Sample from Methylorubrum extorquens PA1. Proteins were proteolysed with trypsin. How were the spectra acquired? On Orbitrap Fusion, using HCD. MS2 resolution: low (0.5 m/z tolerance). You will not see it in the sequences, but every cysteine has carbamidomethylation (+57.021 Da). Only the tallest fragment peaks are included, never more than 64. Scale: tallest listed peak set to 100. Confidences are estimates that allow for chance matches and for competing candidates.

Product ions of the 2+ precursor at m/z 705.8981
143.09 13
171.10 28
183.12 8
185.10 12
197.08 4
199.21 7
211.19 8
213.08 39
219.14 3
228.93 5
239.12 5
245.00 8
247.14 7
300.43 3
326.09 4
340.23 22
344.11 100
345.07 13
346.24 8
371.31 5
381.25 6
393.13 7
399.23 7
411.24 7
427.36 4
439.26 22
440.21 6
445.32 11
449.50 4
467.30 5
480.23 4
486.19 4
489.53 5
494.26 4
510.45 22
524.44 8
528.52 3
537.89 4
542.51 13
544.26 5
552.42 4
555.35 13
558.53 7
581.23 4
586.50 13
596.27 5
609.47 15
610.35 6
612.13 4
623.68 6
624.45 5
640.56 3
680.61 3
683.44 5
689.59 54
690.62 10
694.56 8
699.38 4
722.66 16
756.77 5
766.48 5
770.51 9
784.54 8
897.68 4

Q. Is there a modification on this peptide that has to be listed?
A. No modification to report.

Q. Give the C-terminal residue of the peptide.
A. Leucine or isoleucine, i.e. L/I.

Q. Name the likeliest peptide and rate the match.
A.
  AVLPIEVFPTPDL (very high, 99%)

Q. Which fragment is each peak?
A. 247.14 = y2, 344.11 = y3, 445.32 = y4, 542.51 = y5, 689.59 = y6, 171.10 = b2, 381.25 = b4, 623.68 = b6, 722.66 = b7, 427.36 = y4-18, 524.44 = y5-18, 770.51 = y7-18, 143.09 = a2, 690.62 = y6 iso1

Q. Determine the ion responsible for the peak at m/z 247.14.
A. m/z 247.14 is due to y2, that is, the last 2 residues (DL), charge 1+.

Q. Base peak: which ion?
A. Identity of m/z 344.11: y3 - the last 3 residues (PDL), charge 1+.

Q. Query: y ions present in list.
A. y2, y3, y4, y5 and y6.